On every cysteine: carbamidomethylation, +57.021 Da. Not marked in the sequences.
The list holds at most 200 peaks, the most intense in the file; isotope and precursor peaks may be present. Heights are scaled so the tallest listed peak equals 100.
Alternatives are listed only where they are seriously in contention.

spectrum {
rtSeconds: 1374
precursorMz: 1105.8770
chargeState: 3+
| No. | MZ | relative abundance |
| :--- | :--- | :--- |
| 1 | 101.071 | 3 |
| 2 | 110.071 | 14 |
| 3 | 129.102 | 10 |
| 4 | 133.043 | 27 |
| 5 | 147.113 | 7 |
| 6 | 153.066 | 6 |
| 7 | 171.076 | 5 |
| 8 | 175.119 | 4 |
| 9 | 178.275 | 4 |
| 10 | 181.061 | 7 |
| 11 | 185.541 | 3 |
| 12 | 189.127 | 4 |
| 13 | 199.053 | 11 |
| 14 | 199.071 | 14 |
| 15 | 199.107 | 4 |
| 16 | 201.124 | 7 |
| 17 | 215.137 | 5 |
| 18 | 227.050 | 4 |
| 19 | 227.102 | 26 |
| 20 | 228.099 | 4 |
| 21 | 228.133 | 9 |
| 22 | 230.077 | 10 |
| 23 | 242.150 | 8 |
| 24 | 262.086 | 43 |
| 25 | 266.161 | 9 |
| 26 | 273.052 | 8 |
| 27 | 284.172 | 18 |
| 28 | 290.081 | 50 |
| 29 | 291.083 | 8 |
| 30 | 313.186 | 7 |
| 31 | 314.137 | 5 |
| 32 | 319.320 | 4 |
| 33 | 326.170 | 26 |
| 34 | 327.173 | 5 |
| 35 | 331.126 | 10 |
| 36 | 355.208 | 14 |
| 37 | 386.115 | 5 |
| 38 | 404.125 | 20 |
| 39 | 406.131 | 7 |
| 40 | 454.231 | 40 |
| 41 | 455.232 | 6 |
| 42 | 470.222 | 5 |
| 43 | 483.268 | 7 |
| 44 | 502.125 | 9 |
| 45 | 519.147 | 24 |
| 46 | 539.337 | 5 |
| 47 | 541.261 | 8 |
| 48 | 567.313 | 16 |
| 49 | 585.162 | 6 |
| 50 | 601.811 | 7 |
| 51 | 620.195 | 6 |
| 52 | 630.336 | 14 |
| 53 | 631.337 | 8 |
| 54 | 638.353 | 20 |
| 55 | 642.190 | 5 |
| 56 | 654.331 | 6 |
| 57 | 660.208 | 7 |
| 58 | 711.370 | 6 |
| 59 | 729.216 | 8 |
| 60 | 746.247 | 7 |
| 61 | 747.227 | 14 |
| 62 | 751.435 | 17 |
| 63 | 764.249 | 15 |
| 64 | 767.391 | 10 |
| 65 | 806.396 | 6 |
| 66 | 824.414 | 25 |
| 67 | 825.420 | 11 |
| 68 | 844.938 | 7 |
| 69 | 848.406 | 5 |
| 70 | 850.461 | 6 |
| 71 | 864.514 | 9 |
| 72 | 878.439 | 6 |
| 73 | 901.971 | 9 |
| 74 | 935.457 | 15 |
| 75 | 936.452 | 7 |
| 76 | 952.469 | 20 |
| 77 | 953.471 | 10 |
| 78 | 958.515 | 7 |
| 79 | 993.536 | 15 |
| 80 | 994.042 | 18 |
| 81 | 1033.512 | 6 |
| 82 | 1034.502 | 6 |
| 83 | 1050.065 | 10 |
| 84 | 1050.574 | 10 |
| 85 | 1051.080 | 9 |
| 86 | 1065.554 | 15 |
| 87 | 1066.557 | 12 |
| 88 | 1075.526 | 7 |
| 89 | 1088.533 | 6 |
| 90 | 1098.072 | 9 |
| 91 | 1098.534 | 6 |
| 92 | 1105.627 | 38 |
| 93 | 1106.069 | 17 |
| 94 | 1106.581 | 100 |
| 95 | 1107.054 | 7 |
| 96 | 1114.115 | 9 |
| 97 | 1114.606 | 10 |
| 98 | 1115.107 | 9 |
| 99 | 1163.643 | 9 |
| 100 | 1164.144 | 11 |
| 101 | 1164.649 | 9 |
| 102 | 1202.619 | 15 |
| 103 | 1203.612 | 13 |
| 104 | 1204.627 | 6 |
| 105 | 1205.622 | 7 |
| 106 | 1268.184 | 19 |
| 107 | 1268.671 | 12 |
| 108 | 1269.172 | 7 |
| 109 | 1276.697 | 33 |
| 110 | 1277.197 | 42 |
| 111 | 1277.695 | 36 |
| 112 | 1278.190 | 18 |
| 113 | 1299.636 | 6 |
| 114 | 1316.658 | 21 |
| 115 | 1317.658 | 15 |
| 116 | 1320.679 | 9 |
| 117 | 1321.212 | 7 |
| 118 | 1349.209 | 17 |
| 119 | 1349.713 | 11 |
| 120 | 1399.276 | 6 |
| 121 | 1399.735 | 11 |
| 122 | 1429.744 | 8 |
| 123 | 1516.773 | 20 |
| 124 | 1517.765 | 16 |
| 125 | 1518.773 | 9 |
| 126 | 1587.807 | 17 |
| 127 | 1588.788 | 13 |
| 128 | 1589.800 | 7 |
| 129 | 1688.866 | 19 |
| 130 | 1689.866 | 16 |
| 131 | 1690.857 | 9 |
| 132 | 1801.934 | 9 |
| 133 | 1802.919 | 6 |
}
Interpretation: CENDTGSPEVQIALLTASINHLQGHFQAHK - near certain
Mods: only the fixed ones | Elemental formula: C142H223N43O47S | Error: -0.3 ppm
Peak labels:
| m/z | ion |
|---|---|
| 147.113 | y1 |
| 284.172 | y2 |
| 355.208 | y3 |
| 483.268 | y4 |
| 630.336 | y5 |
| 767.391 | y6 |
| 824.414 | y7 |
| 952.469 | y8 |
| 1065.554 | y9 |
| 1202.619 | y10 |
| 601.811 | y10^2 |
| 1316.658 | y11 |
| 1429.744 | y12 |
| 1516.773 | y13 |
| 1587.807 | y14 |
| 1688.866 | y15 |
| 844.938 | y15^2 |
| 1801.934 | y16 |
| 993.536 | y18^2 |
| 1050.065 | y19^2 |
| 1114.115 | y20^2 |
| 1163.643 | y21^2 |
| 1276.697 | y23^2 |
| 290.081 | b2 |
| 404.125 | b3 |
| 519.147 | b4 |
| 620.195 | b5 |
| 764.249 | b7 |
| 129.102 | y1-18 |
| 266.161 | y2-18 |
| 935.457 | y8-17 |
| 1299.636 | y11-17 |
| 1268.184 | y23-17^2 |
| 386.115 | b3-18 |
| 502.125 | b4-17 |
| 746.247 | b7-18 |
| 747.227 | b7-17 |
| 133.043 | a1 |
| 262.086 | a2 |
| 199.107 | internal PE-28 |
| 201.124 | internal SI |
| 215.137 | internal LT |
| 227.102 | internal PE |
| 228.133 | internal VQ |
| 230.077 | internal ND |
| 242.150 | internal QI |
| 313.186 | internal QIA |
| 314.137 | internal SPE |
| 326.170 | internal PEV |
| 331.126 | internal NDT |
| 454.231 | internal PEVQ |
| 567.313 | internal PEVQI |
| 638.353 | internal PEVQIA |
| 101.071 | immonium Q |
| 110.071 | immonium H |
| 291.083 | b2 iso1 |
| 327.173 | internal PEV iso1 |
| 455.232 | internal PEVQ iso1 |
| 631.337 | y5 iso1 |
| 825.420 | y7 iso1 |
| 936.452 | y8-17 iso1 |
| 953.471 | y8 iso1 |
| 994.042 | y18^2 iso1 |
| 1050.574 | y19^2 iso1 |
| 1051.080 | y19^2 iso2 |
| 1066.557 | y9 iso1 |
| 1164.144 | y21^2 iso1 |
| 1164.649 | y21^2 iso2 |
| 1203.612 | y10 iso1 |
| 1277.197 | y23^2 iso1 |
| 1277.695 | y23^2 iso2 |
| 1278.190 | y23^2 iso3 |
| 1317.658 | y11 iso1 |
| 1517.765 | y13 iso1 |
| 1518.773 | y13 iso2 |
| 1689.866 | y15 iso1 |
| 1690.857 | y15 iso2 |

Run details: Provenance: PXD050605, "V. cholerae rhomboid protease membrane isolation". The specimen is from Vibrio cholerae O1 biovar El Tor str. N16961. Membrane fractions of Vibrio cholerae wild type, a glpG deletion mutant and an rssP insertion mutant were compared by label-free proteomics. The aim was to find proteins that need the rhomboid proteases GlpG or RssP for membrane localization. Sample conditions: strain: N16961; material: membrane fraction; fraction: gel band 10. The protease used was trypsin. Data were collected on Orbitrap Fusion Lumos.